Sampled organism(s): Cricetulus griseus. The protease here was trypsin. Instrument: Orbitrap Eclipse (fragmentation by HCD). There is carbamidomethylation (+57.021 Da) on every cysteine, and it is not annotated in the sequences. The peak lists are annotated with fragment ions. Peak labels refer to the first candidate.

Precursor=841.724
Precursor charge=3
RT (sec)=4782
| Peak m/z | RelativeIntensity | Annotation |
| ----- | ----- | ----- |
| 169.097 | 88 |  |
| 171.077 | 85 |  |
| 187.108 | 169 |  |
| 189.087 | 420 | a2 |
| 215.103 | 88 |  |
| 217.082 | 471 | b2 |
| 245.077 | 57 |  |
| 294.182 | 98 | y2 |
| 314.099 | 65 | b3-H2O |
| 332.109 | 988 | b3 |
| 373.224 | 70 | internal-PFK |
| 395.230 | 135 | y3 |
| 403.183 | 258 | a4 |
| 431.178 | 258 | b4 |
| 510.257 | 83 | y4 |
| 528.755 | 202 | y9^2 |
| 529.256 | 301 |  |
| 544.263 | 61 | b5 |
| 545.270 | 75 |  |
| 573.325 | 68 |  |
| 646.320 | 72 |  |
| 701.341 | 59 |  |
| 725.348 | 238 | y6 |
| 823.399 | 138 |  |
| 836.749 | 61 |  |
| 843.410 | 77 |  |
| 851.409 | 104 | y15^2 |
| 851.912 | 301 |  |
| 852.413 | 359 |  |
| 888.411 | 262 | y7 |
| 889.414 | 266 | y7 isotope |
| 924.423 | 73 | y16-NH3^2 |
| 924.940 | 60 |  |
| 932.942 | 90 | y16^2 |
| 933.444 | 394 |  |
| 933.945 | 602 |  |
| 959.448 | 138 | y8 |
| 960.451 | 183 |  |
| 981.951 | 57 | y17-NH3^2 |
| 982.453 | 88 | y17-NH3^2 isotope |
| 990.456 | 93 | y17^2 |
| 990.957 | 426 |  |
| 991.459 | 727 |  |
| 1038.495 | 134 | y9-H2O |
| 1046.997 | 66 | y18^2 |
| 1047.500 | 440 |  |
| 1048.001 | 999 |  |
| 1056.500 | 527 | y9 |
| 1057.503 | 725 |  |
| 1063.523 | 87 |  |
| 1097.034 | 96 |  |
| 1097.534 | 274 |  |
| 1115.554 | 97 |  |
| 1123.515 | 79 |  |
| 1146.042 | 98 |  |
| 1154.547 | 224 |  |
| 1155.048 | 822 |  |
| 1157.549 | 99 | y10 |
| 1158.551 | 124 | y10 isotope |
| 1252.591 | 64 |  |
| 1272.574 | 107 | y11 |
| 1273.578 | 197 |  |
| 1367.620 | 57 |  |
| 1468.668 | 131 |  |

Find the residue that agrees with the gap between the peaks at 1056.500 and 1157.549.
The observed gap, 101.049, agrees with the residue mass of threonine (T), 101.048.

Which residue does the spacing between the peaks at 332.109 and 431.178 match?
They sit 99.069 apart, and that matches valine (V) (residue mass 99.068).

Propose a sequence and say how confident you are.
SEDVLDYGPFKDTPAYSQDTFK [0.99]

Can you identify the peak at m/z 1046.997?
The ion y18^2 accounts for m/z 1046.997: the last 18 residues (LDYGPFKDTPAYSQDTFK), charge 2+.

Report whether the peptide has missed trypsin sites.
1, C-terminal to K11.